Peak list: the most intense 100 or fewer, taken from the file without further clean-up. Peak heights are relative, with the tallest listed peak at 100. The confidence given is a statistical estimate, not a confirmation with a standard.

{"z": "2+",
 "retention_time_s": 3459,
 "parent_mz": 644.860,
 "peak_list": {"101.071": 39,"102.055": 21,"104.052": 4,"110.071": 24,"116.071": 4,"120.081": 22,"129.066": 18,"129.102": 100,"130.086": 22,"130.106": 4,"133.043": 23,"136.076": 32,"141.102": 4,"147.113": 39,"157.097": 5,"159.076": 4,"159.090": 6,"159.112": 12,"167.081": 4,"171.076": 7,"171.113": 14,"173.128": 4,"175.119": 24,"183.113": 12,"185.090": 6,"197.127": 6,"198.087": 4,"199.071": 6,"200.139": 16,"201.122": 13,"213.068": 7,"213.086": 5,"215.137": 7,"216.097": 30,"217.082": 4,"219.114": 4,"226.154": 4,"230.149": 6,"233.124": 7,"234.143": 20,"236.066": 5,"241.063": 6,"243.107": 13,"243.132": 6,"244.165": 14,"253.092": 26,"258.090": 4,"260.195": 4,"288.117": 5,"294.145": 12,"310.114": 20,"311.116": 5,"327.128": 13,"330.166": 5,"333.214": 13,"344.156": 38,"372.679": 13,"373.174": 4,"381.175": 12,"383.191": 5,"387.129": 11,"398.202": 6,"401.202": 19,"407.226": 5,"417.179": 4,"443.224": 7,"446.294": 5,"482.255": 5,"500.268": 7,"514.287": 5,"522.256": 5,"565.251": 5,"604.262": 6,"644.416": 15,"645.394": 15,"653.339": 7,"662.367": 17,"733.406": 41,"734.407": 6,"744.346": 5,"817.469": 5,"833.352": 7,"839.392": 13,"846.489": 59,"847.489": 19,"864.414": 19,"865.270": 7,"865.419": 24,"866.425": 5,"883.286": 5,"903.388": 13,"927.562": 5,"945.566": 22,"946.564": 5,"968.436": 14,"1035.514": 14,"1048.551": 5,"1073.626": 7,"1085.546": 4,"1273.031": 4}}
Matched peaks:
mz,ion
147.11,y_1 +K
234.14,y_2 +S
333.21,y_3 +V
446.29,y_4 +I
662.37,y_6 +SE
733.41,y_7 +A
846.49,y_8 +I
945.57,y_9 +V
1073.63,y_10 +Q
216.10,b_2 +TN
344.16,b_3 +Q
443.22,b_4 +V
129.10,y_1-H2O
130.09,y_1-NH3
198.09,b_2-H2O
199.07,b_2-NH3
327.13,b_3-NH3
288.12,ASE internal
330.17,SEI internal
401.20,IASE internal
101.07,imm(Q)
102.06,imm(E)
130.11,y_1-H2O iso1
734.41,y_7 iso1
847.49,y_8 iso1
946.56,y_9 iso1
Likeliest peptide: TNQVIASEIVSK [99%]
Modifications: none; Elemental formula: C55H97N15O20; Intensity explained: 45%; Bonds covered: 9 of 11; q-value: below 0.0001; Species: Mytilus edulis; Residues whose order the peaks leave open: T1-N2, S7-E8

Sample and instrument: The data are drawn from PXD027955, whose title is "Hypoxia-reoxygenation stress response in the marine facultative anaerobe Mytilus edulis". The sample originates from Mytilus edulis. Recorded for this sample: material: digestive gland mitochondria; extract: phosphoprotein enrichment; treatment: hypoxia-reoxygenation (10 min anoxia, 15 min reoxygenation). The proteins underwent trypsin digestion. Note that the instrument was Q Exactive.